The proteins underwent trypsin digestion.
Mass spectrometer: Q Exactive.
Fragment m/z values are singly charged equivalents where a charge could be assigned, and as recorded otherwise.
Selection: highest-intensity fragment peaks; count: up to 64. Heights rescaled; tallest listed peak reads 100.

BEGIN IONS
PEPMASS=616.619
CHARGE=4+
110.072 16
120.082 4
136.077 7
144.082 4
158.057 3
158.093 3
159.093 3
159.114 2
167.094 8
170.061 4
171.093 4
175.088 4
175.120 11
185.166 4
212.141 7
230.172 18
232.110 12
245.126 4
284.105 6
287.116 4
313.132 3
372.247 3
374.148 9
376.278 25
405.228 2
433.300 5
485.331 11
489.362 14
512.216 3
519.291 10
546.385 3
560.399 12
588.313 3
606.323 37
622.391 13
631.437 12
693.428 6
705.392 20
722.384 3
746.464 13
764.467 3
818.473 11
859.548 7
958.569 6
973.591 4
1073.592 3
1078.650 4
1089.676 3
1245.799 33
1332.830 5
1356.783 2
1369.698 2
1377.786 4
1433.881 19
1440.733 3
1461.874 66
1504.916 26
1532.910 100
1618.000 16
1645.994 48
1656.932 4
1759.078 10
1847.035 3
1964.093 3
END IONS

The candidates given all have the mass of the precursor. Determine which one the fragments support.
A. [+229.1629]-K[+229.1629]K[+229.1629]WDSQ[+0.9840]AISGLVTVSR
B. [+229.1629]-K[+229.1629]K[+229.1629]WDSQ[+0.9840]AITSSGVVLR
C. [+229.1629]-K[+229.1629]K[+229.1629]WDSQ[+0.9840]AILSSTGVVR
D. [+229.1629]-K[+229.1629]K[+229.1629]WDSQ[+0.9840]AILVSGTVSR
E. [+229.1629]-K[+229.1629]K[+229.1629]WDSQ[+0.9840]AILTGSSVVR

It's D: [+229.1629]-K[+229.1629]K[+229.1629]WDSQ[+0.9840]AILVSGTVSR.

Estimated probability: 0.98
Matched peaks:
1532.910 → b7
1461.874 → b6
1645.994 → b8
606.323 → y6
1245.799 → b4
1504.916 → a7
705.392 → y7
1433.881 → a6
230.172 → whole tag
1618.000 → a8
175.120 → y1
818.473 → y8
1759.078 → b9
519.291 → y5
1332.830 → b5
245.126 → y2-NH3
158.093 → y1-NH3
588.313 → y6-H2O
159.093 → imm(W)